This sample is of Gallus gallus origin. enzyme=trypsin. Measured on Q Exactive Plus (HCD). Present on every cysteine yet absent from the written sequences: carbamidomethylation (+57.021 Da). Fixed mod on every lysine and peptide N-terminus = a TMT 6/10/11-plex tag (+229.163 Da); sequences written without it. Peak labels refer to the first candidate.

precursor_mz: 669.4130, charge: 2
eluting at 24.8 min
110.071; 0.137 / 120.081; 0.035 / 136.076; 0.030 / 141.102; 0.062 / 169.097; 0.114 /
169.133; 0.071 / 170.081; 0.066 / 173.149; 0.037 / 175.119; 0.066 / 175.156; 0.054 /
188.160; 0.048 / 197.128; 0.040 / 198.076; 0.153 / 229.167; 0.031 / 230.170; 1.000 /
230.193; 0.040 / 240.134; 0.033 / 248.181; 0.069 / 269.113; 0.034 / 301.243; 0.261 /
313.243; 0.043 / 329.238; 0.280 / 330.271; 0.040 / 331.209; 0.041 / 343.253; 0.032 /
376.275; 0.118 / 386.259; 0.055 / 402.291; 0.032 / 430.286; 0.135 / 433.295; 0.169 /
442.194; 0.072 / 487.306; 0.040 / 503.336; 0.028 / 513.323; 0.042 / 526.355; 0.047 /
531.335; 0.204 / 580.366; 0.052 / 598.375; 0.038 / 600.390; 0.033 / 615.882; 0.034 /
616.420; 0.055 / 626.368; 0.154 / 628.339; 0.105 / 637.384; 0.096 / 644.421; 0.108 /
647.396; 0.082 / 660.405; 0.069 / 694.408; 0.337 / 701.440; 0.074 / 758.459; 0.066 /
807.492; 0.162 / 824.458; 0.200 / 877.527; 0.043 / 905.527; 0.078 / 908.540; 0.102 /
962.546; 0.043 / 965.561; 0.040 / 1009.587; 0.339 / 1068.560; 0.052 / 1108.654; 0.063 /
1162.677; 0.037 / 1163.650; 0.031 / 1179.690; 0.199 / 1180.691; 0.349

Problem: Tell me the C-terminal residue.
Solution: Lysine (K)

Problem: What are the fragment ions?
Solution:
120.081	Imm-F
230.170	whole tag
301.243	a1
329.238	b1
376.275	y1
402.291	a2
430.286	b2
433.295	y2
503.336	a3
513.323	b3-H2O
531.335	b3
580.366	y3
616.420	a4
637.384	y4
644.421	b4
660.405	prec-H2O++
694.408	y5
701.440	b5
758.459	b6
807.492	y6
905.527	b7
908.540	y7
962.546	b8
1009.587	y8

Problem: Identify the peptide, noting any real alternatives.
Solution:
- VTTLGGFGK (99%)

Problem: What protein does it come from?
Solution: AT-rich interaction domain 2 (ARID2, A0A8V0YTV6), residues 54 to 62.

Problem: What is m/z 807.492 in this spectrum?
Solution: That peak, m/z 807.492, is y6: the last 6 residues (LGGFGK), charge 1+.

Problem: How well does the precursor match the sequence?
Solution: m/z calculated: 669.4133. Resulting error: -0.4 ppm.

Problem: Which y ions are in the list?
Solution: y1, y2, y3, y4, y5, y6, y7 and y8.